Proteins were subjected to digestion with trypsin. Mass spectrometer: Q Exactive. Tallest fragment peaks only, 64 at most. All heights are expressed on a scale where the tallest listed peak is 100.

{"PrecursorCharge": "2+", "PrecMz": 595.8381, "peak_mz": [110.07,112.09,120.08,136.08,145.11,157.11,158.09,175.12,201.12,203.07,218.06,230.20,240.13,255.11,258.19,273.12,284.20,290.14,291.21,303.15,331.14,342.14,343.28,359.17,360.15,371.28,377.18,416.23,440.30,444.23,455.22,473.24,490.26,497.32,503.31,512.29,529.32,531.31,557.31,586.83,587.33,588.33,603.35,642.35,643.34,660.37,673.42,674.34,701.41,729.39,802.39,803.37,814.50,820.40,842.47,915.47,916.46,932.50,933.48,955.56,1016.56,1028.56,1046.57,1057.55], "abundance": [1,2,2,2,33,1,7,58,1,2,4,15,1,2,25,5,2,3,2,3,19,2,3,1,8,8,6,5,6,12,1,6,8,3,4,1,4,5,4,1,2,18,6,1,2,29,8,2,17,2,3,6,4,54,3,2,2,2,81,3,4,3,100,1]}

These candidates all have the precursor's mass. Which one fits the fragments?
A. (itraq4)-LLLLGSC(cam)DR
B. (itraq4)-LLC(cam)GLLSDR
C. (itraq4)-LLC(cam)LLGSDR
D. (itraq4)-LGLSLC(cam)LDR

Answer: B

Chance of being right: 0.99
Fragment ions:
- y(1), 175.12
- y(2), 290.14
- y(3), 377.18
- y(4), 490.26
- y(5), 603.35
- y(6), 660.37
- y(7), 820.40
- y(8), 933.48
- b(1), 258.19
- b(2), 371.28
- b(3), 531.31
- b(4), 588.33
- b(5), 701.41
- b(6), 814.50
- b(8), 1016.56
- y(1)-H2O, 157.11
- y(1)-NH3, 158.09
- y(2)-NH3, 273.12
- y(3)-H2O, 359.17
- y(3)-NH3, 360.15
- y(4)-NH3, 473.24
- y(6)-H2O, 642.35
- y(6)-NH3, 643.34
- y(7)-H2O, 802.39
- y(7)-NH3, 803.37
- y(8)-H2O, 915.47
- y(8)-NH3, 916.46
- a(1), 230.20
- a(2), 343.28
- a(3), 503.31
- a(5), 673.42
- precursor-H2O++, 586.83
- int LS, 201.12
- int SD, 203.07
- int C(cam)G, 218.06
- int GLL, 284.20
- int LC(cam)G, 331.14
- int LC(cam)GL, 444.23
- immonium R-NH3, 112.09
- intact tag, 145.11
- precursor-H2O++ isotope, 587.33